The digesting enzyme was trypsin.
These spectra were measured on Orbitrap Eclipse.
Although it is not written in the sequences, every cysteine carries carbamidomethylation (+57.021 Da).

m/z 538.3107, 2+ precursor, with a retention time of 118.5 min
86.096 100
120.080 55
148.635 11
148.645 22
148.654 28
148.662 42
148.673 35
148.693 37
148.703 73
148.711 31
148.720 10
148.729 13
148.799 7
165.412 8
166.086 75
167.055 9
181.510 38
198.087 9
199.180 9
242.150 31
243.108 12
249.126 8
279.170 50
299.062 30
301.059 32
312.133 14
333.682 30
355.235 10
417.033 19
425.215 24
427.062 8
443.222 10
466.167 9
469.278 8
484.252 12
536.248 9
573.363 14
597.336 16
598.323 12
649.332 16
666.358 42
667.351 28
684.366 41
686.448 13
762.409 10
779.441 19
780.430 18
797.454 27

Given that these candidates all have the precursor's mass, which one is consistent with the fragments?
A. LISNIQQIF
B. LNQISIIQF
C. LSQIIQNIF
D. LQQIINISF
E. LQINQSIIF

E, which is LQINQSIIF. Matching the b and y ions to the spectrum gives 4 for A, 2 for B, 3 for C, 2 for D and 8 for E.

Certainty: 0.99
Interpreted peaks: {"y(1)": 166.086, "y(2)": 279.170, "b(2)": 242.150, "b(3)": 355.235, "b(4)": 469.278, "b(5)": 597.336, "b(6)": 684.366, "b(7)": 797.454, "b(6)-H2O": 666.358, "b(6)-NH3": 667.351, "b(7)-H2O": 779.441, "b(7)-NH3": 780.430, "int. NQ": 243.108, "int. INQS": 443.222, "int. QINQ": 484.252, "imm(L/I)": 86.096, "imm(F)": 120.080}